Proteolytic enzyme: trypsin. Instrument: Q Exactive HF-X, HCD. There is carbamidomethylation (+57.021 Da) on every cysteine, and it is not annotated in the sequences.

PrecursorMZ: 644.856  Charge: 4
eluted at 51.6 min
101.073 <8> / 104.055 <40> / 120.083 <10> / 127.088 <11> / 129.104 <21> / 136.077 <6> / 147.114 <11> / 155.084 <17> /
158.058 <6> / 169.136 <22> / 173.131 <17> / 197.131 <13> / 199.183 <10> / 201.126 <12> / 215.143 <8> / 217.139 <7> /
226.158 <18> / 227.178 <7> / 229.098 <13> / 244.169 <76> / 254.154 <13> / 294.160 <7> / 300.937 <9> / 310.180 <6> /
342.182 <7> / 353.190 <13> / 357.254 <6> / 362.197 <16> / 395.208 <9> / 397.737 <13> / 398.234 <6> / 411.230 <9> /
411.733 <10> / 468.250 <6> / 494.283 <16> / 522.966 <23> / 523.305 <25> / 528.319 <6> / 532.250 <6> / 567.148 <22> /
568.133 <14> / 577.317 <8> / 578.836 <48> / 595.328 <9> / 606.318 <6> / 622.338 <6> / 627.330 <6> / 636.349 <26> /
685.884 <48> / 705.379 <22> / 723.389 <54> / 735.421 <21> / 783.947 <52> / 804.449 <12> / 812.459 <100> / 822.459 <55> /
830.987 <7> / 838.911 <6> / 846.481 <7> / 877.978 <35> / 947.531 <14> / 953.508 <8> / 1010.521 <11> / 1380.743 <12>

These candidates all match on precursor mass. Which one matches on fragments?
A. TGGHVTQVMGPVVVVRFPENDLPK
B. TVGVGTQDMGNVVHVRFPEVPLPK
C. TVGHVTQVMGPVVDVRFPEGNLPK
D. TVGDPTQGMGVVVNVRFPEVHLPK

Candidate C: TVGHVTQVMGPVVDVRFPEGNLPK.

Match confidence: 99%
Ion assignments: 101.07 = immonium Q, 104.06 = immonium M, 120.08 = immonium F, 127.09 = int GP-28, 129.10 = y(1)-18, 147.11 = y(1), 155.08 = int GP, 169.14 = int PV-28, 173.13 = a(2), 197.13 = int PV, 201.13 = b(2), 226.16 = y(2)-18, 244.17 = y(2), 254.15 = int GPV, 294.16 = int VGH, 353.19 = b(7)-18^2, 357.25 = y(3), 362.20 = b(7)^2, 395.21 = b(4), 411.23 = int PVVD, 411.73 = b(8)^2, 468.25 = b(9)-18^2, 494.28 = b(5), 522.97 = y(14)^3, 523.31 = y(14)^3 isotope, 528.32 = y(5), 577.32 = b(6)-18, 578.84 = y(10)^2, 595.33 = b(6), 636.35 = y(11)^2, 685.88 = y(12)^2, 705.38 = b(7)-18, 723.39 = b(7), 735.42 = y(13)^2, 783.95 = y(14)^2, 804.45 = b(8)-18, 812.46 = y(15)^2, 822.46 = b(8), 877.98 = y(16)^2, 953.51 = b(9), 1010.52 = b(10)